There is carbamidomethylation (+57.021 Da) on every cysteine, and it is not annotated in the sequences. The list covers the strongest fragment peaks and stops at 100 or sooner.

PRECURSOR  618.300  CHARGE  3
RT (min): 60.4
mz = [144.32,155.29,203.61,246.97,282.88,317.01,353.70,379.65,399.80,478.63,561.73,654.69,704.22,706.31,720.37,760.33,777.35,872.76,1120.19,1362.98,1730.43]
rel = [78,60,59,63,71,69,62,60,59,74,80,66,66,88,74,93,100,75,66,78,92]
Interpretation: KGNYENALQDACQTIK
Confidence in the match: weak, 60%
Observed mass: 1851.878 Da
Peak identities: 720.37 y6; 706.31 b6; 777.35 b7 +A; 760.33 b7-NH3

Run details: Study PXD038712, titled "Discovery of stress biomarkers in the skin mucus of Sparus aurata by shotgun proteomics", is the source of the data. The sample under study is from Sparus aurata. The sample: material: skin mucus; treatment: hypoxia. Peptides were generated by digestion with trypsin. The peptides were measured on Q Exactive.